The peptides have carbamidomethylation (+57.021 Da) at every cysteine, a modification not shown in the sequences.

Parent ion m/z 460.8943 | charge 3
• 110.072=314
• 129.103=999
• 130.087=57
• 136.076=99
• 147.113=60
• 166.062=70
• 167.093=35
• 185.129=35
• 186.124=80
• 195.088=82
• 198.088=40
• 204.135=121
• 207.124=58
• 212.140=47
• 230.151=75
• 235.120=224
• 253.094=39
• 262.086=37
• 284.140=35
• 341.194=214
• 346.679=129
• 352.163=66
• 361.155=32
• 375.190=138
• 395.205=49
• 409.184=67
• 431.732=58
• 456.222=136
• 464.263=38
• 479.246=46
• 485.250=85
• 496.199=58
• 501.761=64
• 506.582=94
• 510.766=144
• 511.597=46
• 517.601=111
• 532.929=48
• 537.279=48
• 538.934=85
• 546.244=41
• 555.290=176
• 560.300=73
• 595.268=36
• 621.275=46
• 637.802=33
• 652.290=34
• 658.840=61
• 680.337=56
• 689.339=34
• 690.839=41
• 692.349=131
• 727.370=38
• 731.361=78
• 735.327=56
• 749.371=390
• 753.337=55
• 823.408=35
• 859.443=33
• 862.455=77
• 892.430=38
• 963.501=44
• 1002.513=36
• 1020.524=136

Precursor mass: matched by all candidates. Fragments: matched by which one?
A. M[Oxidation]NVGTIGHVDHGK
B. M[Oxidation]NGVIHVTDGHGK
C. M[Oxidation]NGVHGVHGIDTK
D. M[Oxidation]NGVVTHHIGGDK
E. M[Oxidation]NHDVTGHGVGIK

Option A. b and y ion matches: 17 for A, 6 for B, 4 for C, 5 for D and 3 for E.

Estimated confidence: high
Fragment matches: y1-H2O at 129.103, y7 at 749.371, immonium H at 110.072, y3 at 341.194, y5 at 555.290, y10^2+ at 510.766, y7^2+ at 375.190, y10 at 1020.524, y4 at 456.222, y6 at 692.349, y6^2+ at 346.679, y2 at 204.135, internal-GH at 195.088, y2-H2O at 186.124, y7-H2O at 731.361, y8 at 862.455, y11^2+ at 560.300, internal-GHVD at 409.184, internal-HVD at 352.163, y10-H2O^2+ at 501.761, y1 at 147.113, y8^2+ at 431.732, y1-NH3 at 130.087, y5-H2O at 537.279, y9 at 963.501, precursor^2+ at 690.839, b2-CH4SO at 198.088, internal-DH at 253.094, b2 at 262.086, y10-H2O at 1002.513, internal-GH-CO at 167.093, b3 at 361.155